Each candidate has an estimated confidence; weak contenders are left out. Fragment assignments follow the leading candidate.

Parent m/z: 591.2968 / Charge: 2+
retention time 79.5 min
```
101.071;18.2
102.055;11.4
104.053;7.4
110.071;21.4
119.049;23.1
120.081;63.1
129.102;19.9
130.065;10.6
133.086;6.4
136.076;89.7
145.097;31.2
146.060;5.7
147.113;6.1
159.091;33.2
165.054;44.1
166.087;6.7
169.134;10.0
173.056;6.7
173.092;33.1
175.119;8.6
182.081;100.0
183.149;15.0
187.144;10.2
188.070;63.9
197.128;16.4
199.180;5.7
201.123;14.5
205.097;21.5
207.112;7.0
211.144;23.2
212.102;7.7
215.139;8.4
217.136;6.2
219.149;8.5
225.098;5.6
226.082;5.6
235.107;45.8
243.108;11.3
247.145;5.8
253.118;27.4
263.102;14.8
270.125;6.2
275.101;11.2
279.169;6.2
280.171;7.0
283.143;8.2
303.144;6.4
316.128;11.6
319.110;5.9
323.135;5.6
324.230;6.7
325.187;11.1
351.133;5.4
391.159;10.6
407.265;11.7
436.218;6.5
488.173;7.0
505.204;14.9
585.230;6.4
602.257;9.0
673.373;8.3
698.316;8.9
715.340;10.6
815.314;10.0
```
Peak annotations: 101.07 [imm Q], 120.08 [imm F], 136.08 [imm Y], 182.08 [y1], 235.11 [a2], 253.12 [y2], 263.10 [b2], 324.23 [int(PLI)], 325.19 [int(NPL)], 391.16 [b3], 488.17 [b4-NH3], 505.20 [b4], 585.23 [b5-NH3], 602.26 [b5], 698.32 [b6-NH3], 715.34 [b6]
Assignment: DFQNPLITAY - 99%
Mods: none
Formula: C55H80N12O17
Calculated monoisotopic mass: 1180.5764 Da
Precursor mass error: +2.2 ppm
Explained intensity: 41%
Precursor neutral mass: 1180.579 Da
Peptide ends: one end was not made by the enzyme
Order taken from the database: D1-F2, I7-T8

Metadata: Species: Drosophila melanogaster. Protease used: trypsin. Acquisition: HCD on Q Exactive.